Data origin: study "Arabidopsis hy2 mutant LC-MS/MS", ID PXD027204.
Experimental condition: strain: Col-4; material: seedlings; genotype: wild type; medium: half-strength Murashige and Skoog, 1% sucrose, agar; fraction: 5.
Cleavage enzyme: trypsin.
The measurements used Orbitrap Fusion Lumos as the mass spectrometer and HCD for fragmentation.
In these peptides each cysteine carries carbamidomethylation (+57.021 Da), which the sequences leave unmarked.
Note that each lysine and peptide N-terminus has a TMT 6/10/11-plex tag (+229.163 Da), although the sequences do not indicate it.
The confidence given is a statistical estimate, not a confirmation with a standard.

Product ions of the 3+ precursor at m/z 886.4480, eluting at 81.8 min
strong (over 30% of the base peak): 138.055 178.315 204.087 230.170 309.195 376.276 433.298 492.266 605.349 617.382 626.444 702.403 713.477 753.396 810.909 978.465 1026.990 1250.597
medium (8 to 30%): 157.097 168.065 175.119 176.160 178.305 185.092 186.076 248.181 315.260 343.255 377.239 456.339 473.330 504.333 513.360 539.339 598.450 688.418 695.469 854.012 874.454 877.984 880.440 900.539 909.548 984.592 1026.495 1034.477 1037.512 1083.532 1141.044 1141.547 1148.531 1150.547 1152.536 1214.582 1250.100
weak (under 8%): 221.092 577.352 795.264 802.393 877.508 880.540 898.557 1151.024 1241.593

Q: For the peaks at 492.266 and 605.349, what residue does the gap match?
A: Observed 113.083, residue mass 113.084, matched to leucine or isoleucine (L/I).

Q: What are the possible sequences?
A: FDLPGYDDKNCGDYYK (near certain)

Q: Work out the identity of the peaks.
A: 376.276 = y1 | 539.339 = y2 | 874.454 = y5 | 1034.477 = y6 | 1148.531 = y7 | 753.396 = y8++ | 810.909 = y9++ | 1026.990 = y13++ | 1083.532 = y14++ | 1141.044 = y15++ | 377.239 = b1 | 492.266 = b2 | 605.349 = b3 | 702.403 = b4 | 1037.512 = b7 | 1152.536 = b8 | 978.465 = b13++ | 802.393 = y9-NH3++ | 577.352 = a3 | 880.440 = p-H2O+++ | 230.170 = tag ion | 1141.547 = y15++ iso1